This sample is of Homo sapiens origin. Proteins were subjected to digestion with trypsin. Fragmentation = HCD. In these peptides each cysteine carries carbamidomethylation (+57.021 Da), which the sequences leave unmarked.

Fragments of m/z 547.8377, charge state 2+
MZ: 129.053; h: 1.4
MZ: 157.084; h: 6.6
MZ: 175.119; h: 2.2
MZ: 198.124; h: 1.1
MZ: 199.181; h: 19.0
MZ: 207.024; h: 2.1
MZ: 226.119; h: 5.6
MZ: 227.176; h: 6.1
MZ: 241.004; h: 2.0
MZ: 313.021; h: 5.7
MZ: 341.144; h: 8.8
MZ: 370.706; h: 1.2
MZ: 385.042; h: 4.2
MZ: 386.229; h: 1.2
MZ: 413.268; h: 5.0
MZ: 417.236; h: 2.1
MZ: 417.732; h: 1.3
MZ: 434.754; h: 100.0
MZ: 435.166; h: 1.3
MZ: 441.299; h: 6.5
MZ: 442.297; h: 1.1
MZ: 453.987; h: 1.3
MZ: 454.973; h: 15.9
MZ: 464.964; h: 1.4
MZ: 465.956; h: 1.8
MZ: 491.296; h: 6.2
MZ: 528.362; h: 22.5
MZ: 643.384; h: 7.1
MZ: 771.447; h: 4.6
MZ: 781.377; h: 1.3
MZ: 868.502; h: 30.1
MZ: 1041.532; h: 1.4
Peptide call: LLPQDPKKR
ID confidence: very strong
Lower-ranked matches: none in contention
Modifications: none
Molecular formula: C49H87N15O13
Theoretical neutral mass: 1093.6608 Da
Matched intensity: 77%
Bonds covered: 6 of 8
Protein: Maleylacetoacetate isomerase (GSTZ1, O43708)
Residues: 88-96
Observed mass: 1093.661 Da
Residues the ladder does not order: P6-K8
Peak labels:
  175.12 y1
  198.12 int. PQ-CO
  199.18 a2
  226.12 int. PQ
  227.18 b2
  341.14 int. PQD
  386.23 y6^2
  434.75 y7^2
  491.30 y8^2
  528.36 y4
  643.38 y5
  771.45 y6
  868.50 y7